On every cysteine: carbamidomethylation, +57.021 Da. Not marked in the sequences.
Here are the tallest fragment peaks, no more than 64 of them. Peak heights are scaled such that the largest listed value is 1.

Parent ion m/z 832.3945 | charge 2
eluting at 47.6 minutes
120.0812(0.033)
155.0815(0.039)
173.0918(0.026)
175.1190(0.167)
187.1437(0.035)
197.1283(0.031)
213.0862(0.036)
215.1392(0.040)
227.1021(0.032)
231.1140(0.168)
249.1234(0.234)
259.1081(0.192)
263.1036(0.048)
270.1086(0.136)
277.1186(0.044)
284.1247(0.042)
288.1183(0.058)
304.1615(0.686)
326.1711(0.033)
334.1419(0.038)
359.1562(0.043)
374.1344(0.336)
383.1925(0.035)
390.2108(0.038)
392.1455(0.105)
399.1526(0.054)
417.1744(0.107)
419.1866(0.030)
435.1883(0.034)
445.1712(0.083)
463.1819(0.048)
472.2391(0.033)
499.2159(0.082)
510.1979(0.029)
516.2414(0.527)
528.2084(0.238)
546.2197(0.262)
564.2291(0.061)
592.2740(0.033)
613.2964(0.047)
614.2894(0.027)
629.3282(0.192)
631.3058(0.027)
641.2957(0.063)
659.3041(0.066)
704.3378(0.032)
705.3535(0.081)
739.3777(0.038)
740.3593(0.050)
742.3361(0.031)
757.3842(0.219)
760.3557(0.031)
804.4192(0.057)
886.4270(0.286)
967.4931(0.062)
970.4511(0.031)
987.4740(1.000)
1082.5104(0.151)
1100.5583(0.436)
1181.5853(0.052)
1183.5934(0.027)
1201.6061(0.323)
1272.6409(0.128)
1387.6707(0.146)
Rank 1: EFDATITEQLPDER
Posterior probability: 99%
Modified residues: none
Chemical formula: C71H110N18O28
Precursor mass error: +0.5 ppm
Explained intensity: 82%
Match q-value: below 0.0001
From protein: Coenzyme Q-binding protein COQ10 START domain-containing protein (FRAAL6787, Q0RAY0)
Protein positions: 58-71
Organism: Frankia alni
Observed mass: 1662.774 Da
Residues whose order the peaks leave open: E1-F2
Peak annotations: 120.08 [imm F], 155.08 [int AT-H2O], 173.09 [int AT], 175.12 [y1], 187.14 [int TI-CO], 197.13 [int TI-H2O], 213.09 [int PD], 215.14 [int TI], 249.12 [a2], 259.11 [b2-H2O], 263.10 [int FD], 270.11 [int DAT-H2O], 277.12 [b2], 288.12 [int DAT], 304.16 [y2], 326.17 [int LPD], 334.14 [int FDA], 359.16 [int TEQ], 374.13 [b3-H2O], 392.15 [b3], 419.19 [y3], 435.19 [a4], 445.17 [b4-H2O], 463.18 [b4], 472.24 [int ITEQ], 499.22 [y4-NH3], 516.24 [y4], 546.22 [b5-H2O], 564.23 [b5], 629.33 [y5], 659.30 [b6-H2O], 739.38 [y6-H2O], 740.36 [y6-NH3], 757.38 [y6], 760.36 [b7-H2O], 886.43 [y7], 970.45 [y8-NH3], 987.47 [y8], 1100.56 [y9], 1183.59 [y10-H2O], 1201.61 [y10], 1272.64 [y11], 1387.67 [y12]

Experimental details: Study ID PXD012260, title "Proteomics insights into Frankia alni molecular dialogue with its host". This one is from Frankia alni ACN14a. Conditions of this sample: strain: ACN14a. Digest: trypsin. Mass spectrometer used: Q Exactive.